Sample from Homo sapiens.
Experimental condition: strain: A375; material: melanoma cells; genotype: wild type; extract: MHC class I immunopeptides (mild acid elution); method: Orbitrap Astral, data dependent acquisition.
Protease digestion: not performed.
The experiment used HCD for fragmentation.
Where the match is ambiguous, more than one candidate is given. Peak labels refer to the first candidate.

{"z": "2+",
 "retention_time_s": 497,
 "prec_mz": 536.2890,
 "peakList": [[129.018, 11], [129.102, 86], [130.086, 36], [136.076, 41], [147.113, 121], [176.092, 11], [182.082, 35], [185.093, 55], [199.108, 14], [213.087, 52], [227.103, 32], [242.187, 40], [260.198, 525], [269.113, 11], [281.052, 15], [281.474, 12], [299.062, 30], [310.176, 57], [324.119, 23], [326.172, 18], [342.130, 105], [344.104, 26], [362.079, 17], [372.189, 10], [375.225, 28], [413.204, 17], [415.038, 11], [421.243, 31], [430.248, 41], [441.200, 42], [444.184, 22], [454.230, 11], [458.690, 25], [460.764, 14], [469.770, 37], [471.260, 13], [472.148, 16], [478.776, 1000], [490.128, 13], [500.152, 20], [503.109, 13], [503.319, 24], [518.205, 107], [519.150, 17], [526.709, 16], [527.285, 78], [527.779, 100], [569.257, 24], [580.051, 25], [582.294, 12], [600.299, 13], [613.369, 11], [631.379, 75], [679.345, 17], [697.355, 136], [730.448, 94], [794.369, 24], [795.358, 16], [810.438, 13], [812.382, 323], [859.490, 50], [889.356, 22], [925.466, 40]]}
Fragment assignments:
  147.113 y1 +K
  260.198 y2 +I
  375.225 y3 +D
  503.319 y4 +K
  631.379 y5 +Q
  730.448 y6 +V
  859.490 y7 +E
  430.248 y7++
  478.776 y8++ +P
  213.087 b2 +DP
  342.130 b3 +E
  441.200 b4 +V
  569.257 b5 +Q
  697.355 b6 +K
  812.382 b7 +D
  925.466 b8 +I
  129.102 y1-H2O
  130.086 y1-NH3
  242.187 y2-H2O
  613.369 y5-H2O
  421.243 y7-H2O++
  469.770 y8-H2O++
  324.119 b3-H2O
  679.345 b6-H2O
  794.369 b7-H2O
  795.358 b7-NH3
  454.230 b8-H2O++
  185.093 a2
  413.204 a4
  527.285 precursor-H2O++
  527.779 precursor-NH3++
  199.108 PE-CO internal
  227.103 PE internal
  326.172 PEV internal
  372.189 QKD internal
  471.260 VQKD internal
Rank 1: DPEVQKDIK [secure, 99%]
Mods: none
Calculated mass: 1070.5608 Da
Precursor error: +2.5 ppm
Explained intensity: 84%
Cleavages seen: 8 of 8
From protein: Stress-70 protein, mitochondrial (HSPA9, P38646)
Position in protein: 130-138
Protein's organism: Homo sapiens
Order not fixed by the main ion series: none